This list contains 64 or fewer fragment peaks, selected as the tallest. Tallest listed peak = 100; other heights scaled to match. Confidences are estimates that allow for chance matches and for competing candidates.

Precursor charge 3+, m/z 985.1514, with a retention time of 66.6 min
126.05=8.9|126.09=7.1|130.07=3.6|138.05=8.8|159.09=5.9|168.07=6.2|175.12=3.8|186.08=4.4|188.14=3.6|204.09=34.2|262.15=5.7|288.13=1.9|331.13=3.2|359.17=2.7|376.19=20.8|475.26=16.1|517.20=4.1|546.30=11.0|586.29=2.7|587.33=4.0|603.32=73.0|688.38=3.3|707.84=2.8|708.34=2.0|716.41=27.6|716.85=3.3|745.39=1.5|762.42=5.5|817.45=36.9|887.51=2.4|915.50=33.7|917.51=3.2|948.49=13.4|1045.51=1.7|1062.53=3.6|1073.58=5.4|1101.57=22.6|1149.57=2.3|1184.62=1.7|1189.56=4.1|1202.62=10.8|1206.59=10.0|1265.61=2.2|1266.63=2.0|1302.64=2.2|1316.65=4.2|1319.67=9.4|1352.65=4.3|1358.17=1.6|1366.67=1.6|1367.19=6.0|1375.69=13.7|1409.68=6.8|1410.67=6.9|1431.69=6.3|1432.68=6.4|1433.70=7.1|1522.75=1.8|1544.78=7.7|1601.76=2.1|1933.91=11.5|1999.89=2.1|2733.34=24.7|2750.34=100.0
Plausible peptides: none found
Measured neutral mass: 2952.432 Da

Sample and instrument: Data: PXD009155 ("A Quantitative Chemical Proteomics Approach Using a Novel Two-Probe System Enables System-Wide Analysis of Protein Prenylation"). Species in the dataset: Homo sapiens and Mus musculus. Digestion: trypsin. Measurements were performed with Q Exactive as the instrument.